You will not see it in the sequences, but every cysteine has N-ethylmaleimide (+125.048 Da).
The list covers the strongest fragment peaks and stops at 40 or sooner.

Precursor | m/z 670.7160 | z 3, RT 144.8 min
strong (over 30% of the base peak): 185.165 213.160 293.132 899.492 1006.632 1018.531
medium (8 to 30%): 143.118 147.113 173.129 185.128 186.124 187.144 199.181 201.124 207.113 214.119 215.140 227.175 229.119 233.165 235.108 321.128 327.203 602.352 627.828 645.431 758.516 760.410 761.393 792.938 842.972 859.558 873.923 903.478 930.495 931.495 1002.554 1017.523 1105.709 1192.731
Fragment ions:
ion	m/z
y1	147.113
IA internal	185.128
a2	185.165
VN-28 internal	186.124
TI-28 internal	187.144
b2	213.160
VN internal	214.119
TI internal	215.140
b3	327.203
y6	645.431
y7	758.516
y14(2+)	792.938
y8	859.558
y16(2+)	899.492
y9	1006.632
y10	1105.709
y11	1192.731
Candidate sequences:
1. LVNVDNYSVFTIASVLKK (prob. 0.99)
PTMs: none | Theoretical neutral mass: 2009.1197 Da | Mass error: +3.2 ppm | Bond coverage: 10 of 17 | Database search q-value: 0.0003 | Taxon: Drosophila melanogaster | Measured neutral mass: 2009.126 Da | Order taken from the database: L1-V2, D5-Y7, A13-K17

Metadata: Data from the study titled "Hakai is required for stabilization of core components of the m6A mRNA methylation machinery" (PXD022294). Sample source (organism): Drosophila melanogaster. Recorded for this sample: strain: S2R+; material: cells; silac mix: Hakai knockdown (heavy) vs lacZ control knockdown (light), forward. Proteins were subjected to digestion with trypsin. Instrument and fragmentation method: Q Exactive Plus, HCD.